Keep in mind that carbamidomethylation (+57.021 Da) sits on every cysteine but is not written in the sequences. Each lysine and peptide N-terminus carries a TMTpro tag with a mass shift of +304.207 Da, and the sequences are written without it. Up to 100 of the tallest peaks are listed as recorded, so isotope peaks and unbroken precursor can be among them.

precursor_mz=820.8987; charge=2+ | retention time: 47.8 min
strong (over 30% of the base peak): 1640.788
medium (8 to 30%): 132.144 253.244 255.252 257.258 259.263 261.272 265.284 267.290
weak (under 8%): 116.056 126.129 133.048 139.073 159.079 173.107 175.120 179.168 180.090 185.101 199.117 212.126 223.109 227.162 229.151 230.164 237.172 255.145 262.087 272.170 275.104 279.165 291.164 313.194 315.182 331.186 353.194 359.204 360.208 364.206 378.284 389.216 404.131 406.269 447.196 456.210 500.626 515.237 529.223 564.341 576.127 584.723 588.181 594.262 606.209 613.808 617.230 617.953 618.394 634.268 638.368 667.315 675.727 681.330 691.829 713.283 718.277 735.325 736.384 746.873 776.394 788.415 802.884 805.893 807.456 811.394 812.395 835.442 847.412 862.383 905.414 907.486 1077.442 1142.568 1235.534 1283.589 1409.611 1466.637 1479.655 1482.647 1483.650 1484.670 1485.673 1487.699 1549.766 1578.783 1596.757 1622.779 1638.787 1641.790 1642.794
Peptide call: TGTGDVATCDSPR
Assignment confidence: 90%
Lower-ranked matches: none found
Modified residues: only the fixed ones
Explained intensity: 54%
Measured neutral mass: 1639.783 Da
Annotated peaks: 175.12 y1, 272.17 y2, 359.20 y3, 634.27 y5, 905.41 y8, 1077.44 y10, 1235.53 y12, 406.27 b1, 564.34 b3, 736.38 b5, 835.44 b6, 255.15 y2-NH3, 617.23 y5-NH3, 718.28 y6-NH3, 807.46 a6, 812.40 parent-NH3++, 1640.79 parent, 126.13 reporter, 132.14 reporter, 360.21 y3 13C, 1641.79 parent 13C

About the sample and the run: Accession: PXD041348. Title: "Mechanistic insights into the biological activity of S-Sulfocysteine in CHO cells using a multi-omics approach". In terms of species, the sample is from Cricetulus griseus. The digesting enzyme was trypsin. The instrument in this experiment was timsTOF Pro.